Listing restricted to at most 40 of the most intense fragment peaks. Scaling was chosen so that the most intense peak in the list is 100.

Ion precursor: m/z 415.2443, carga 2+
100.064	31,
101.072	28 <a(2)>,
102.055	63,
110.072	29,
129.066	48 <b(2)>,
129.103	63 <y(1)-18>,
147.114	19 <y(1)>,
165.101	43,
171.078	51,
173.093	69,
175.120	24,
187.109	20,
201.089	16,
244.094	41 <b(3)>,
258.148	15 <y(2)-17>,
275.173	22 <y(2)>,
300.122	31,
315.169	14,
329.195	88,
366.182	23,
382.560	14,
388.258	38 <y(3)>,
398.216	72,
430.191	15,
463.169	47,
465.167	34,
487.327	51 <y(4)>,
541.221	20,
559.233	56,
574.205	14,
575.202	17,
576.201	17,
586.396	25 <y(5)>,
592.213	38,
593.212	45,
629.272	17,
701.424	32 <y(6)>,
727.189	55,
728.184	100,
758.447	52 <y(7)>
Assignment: AGDVVLQK
Reliability: 0.99
Formula: C36H64N10O12 | Calculated monoisotopic mass: 828.4705 Da | Mass error: +4.2 ppm | Intensity explained: 29% | Bond coverage: 7 of 7 | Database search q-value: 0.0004 | Protein match: Diguanylate cyclase (GGDEF) domain-containing protein (SAMN02745219_01302, A0A1M6EW85) | Observed mass: 828.474 Da

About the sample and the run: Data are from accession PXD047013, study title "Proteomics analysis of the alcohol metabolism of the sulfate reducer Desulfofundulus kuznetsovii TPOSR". Sample species: Desulfofundulus sp. TPOSR. The sample: strain: TPOSR (DSM 110707); genome: GCF_011393055.1; material: cells; time: mid-exponential phase. Cleavage enzyme: trypsin. Setup: Orbitrap Exploris 480, HCD.